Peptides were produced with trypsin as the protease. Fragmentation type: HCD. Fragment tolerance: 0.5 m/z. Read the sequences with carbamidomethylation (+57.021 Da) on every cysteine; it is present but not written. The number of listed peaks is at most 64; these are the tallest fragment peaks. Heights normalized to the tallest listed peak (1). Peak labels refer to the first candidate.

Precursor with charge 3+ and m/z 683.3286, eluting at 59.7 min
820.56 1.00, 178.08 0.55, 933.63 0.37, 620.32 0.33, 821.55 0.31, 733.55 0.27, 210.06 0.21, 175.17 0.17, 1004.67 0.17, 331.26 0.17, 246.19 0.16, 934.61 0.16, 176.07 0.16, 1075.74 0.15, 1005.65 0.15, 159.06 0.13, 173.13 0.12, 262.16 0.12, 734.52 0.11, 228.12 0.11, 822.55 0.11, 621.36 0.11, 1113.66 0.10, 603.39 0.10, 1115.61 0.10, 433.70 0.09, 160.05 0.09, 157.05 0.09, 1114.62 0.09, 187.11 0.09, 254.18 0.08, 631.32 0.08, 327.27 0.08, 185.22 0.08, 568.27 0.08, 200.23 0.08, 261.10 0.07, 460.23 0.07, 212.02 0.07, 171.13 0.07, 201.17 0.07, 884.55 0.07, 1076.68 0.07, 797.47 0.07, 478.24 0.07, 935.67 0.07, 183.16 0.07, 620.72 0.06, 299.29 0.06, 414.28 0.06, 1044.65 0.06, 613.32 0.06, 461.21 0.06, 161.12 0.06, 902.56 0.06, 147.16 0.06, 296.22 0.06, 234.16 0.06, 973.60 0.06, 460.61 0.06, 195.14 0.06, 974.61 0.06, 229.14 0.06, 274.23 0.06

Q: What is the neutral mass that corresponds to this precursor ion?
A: Mass (neutral) 2046.964 Da, computed as (m/z − 1.00728) × 3.

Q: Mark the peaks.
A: 175.17 -> y1; 228.12 -> b3-H2O; 246.19 -> b3; 274.23 -> y2; 327.27 -> b4-H2O; 331.26 -> y3; 460.23 -> y4; 603.39 -> y5-NH3 or a7; 613.32 -> b7-H2O; 620.32 -> y5; 631.32 -> b7; 733.55 -> y6; 734.52 -> y6+i; 797.47 -> b9-H2O; 820.56 -> y7; 821.55 -> y7+i; 884.55 -> b10-H2O; 902.56 -> b10; 933.63 -> y8; 934.61 -> y8+i; 973.60 -> b11; 1004.67 -> y9; 1044.65 -> b12; 1075.74 -> y10; 1076.68 -> y10+i; 1115.61 -> b13

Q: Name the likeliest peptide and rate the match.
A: SGTVNGDPSSAAALSLCEGVR (confident, 99%)

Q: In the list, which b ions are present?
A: b3, b7, b10, b11, b12 and b13.